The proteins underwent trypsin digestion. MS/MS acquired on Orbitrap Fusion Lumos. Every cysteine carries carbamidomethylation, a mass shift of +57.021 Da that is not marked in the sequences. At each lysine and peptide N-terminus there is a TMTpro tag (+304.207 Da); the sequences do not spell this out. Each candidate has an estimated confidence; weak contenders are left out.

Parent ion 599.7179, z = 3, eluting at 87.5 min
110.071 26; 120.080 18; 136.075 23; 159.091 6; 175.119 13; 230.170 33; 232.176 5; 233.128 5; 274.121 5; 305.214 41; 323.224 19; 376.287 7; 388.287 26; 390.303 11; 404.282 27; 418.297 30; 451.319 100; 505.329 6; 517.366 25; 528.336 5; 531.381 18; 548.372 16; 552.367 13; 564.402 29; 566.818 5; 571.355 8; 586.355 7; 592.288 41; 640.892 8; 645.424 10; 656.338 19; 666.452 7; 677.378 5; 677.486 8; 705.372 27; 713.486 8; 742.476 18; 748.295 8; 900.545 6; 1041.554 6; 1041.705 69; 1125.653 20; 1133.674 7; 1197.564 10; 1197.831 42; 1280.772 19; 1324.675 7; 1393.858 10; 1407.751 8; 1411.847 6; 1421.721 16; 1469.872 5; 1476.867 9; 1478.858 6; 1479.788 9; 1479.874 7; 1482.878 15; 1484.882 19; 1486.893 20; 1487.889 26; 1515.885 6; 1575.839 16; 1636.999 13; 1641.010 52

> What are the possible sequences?
VIPVWRPPPK (99%)

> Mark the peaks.
451.319 is y1, 548.372 is y2, 645.424 is y3, 742.476 is y4, 1280.772 is y8, 640.892 is y8^2, 1393.858 is y9, 404.282 is b1, 517.366 is b2, 713.486 is b4, 528.336 is b6^2, 376.287 is a1, 159.091 is Imm-W, 305.214 is tag ion

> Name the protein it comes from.
SH3 domain-containing protein 19 (Sh3d19, Q91X43), residues 331 to 340.

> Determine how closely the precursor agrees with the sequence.
-0.2 ppm, based on a calculated m/z of 599.7180.

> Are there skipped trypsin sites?
The peptide contains none.